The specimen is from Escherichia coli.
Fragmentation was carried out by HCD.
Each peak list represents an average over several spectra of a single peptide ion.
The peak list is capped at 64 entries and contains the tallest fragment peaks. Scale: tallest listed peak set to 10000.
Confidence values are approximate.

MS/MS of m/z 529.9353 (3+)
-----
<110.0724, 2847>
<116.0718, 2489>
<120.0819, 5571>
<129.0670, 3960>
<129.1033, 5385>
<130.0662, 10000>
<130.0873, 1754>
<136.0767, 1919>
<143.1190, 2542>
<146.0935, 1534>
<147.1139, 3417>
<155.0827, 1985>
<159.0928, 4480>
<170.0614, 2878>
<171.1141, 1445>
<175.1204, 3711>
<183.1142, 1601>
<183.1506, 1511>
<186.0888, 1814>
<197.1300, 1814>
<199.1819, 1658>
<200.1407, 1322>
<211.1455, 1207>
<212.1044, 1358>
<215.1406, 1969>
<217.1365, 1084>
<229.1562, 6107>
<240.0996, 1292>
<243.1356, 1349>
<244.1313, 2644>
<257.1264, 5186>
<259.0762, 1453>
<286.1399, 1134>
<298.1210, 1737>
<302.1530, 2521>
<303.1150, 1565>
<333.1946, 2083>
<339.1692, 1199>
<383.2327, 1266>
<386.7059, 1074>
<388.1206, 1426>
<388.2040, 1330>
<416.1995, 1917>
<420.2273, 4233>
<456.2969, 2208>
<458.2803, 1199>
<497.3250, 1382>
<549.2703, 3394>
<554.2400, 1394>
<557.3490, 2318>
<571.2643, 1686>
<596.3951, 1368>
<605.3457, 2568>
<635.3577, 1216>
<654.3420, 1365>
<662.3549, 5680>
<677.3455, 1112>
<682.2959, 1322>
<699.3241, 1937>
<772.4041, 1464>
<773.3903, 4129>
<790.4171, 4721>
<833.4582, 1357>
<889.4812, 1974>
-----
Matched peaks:
147.1139 → y1 +K
333.1946 → y2 +W
420.2273 → y3 +S
549.2703 → y4 +E
662.3549 → y5 +L
790.4171 → y6 +Q
889.4812 → y7 +V
129.0670 → b2 +AG
257.1264 → b3 +Q
571.2643 → b5 +WQ
699.3241 → b6 +Q
129.1033 → y1-H2O
130.0873 → y1-NH3
772.4041 → y6-H2O
773.3903 → y6-NH3
386.7059 → y6-H2O++
240.0996 → b3-NH3
554.2400 → b5-NH3
682.2959 → b6-NH3
159.0928 → immonium W
Best match: AGQWQQVQLESWK (0.99)
Modifications: none | Formula: C72H106N20O21 | Calculated mass: 1586.7841 Da | Bonds covered: 10 of 12 | Source protein: Ribosome maturation factor RimM (rimM, P0A7X6) | Protein positions: 52-64